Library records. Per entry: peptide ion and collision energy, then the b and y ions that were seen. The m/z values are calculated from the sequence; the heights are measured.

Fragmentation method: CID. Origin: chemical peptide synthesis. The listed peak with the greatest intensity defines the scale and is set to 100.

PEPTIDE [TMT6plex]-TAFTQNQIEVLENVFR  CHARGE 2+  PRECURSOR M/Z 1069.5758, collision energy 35
322.187	3	y2
331.218	17	b1
402.255	37	b2
421.256	5	y3
503.272	1	y8^2
535.299	58	y4
549.323	56	b3
559.814	1	y9^2
623.843	8	y10^2
650.371	33	b4
664.341	27	y5
680.865	1	y11^2
777.425	59	y6
778.430	65	b5
795.418	5	y13^2
876.494	86	y7
892.473	41	b6
1005.536	74	y8
1020.531	67	b7
1118.620	54	y9
1133.615	60	b8
1246.679	37	y10
1262.658	91	b9
1360.722	76	y11
1361.726	100	b10
1474.810	31	b11
1488.781	36	y12
1589.828	78	y13
1603.853	35	b12
1717.896	9	b13
1736.897	46	y14
1807.934	38	y15
1816.964	9	b14
1964.033	16	b15

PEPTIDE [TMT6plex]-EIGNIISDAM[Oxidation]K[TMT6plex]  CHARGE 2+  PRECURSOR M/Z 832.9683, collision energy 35
359.213	22	b1
376.276	13	y1
472.297	17	b2
529.318	9	b3
594.348	48	y3
643.361	22	b4
709.375	9	y4
756.445	43	b5
796.407	22	y5
869.529	30	b6
909.491	22	y6
956.561	9	b7
1022.575	4	y7
1071.588	100	b8
1136.618	4	y8
1142.625	9	b9
1193.640	17	y9
1306.724	13	y10

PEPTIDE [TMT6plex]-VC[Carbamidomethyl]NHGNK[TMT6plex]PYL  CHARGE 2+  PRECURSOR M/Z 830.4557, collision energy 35
329.239	9	b1
392.218	3	y3
432.263	2	y5^2
456.221	2	b6^2
460.774	2	y6^2
489.269	8	b2
529.303	5	y7^2
586.325	7	y8^2
603.312	16	b3
634.850	100	b7^2
666.340	9	y9^2
683.377	9	b8^2
740.371	20	b4
749.476	17	y4
764.908	41	b9^2
797.393	19	b5
863.519	7	y5
911.435	13	b6
920.540	29	y6
1057.599	13	y7
1171.642	6	y8
1268.693	4	b7
1331.673	13	y9

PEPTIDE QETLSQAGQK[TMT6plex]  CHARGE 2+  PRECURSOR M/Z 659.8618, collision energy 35
359.156	16	b3
376.276	60	y1
424.245	3	y6^2
472.240	21	b4
480.787	5	y7^2
504.334	21	y2
531.311	5	y8^2
559.272	17	b5
561.356	100	y3
595.833	14	y9^2
632.393	81	y4
687.331	16	b6
758.368	41	b7
760.451	31	y5
815.389	10	b8
847.484	57	y6
943.448	22	b9
960.568	17	y7

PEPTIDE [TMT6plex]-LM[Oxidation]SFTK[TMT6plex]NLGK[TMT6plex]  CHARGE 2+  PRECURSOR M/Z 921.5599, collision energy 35
343.254	56	b1
376.276	43	y1
433.297	84	y2
490.290	20	b2
509.345	20	y5^2
546.381	49	y3
559.869	27	y6^2
577.322	14	b3
591.852	3	b6^2
633.403	39	y7^2
648.873	24	b7^2
660.424	97	y4
676.919	43	y8^2
705.415	26	b8^2
724.390	27	b4
733.926	16	b9^2
750.436	47	y9^2
825.438	23	b5
1017.682	61	y5
1118.730	100	y6
1182.696	30	b6
1265.798	39	y7
1296.739	24	b7
1352.830	77	y8
1409.823	40	b8
1466.844	23	b9
1499.866	27	y9